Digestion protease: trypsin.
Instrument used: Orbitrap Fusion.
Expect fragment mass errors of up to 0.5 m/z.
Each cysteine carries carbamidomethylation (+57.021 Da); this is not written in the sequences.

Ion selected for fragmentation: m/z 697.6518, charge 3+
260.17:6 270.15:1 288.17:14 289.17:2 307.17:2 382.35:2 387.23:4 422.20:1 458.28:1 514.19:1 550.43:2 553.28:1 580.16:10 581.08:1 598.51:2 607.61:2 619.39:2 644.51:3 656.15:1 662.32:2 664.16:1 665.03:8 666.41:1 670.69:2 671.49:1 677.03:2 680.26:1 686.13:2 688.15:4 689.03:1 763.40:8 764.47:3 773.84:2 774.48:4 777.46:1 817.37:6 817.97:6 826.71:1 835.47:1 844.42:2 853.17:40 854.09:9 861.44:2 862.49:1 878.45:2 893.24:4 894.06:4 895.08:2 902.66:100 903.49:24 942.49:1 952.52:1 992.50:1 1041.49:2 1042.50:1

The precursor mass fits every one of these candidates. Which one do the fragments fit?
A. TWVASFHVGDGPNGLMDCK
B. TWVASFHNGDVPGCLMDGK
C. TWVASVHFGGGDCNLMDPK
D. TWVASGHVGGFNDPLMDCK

TWVASGHVGGFNDPLMDCK, choice D. The counts of b and y ions that match are 14 for A, 10 for B, 15 for C and 24 for D.

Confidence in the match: 0.99
Peak labels: a2 = 260.17 | b2 = 288.17 | y2 = 307.17 | b3 = 387.23 | b12++ = 607.61 | b13++ = 665.03 | y6 = 763.40 | y6 13C = 764.47 | y14++ = 773.84 | y15++ = 817.37 | y16++ = 853.17 | y7-NH3 = 861.44 | y7-NH3 13C = 862.49 | y7 = 878.45 | y17++ = 902.66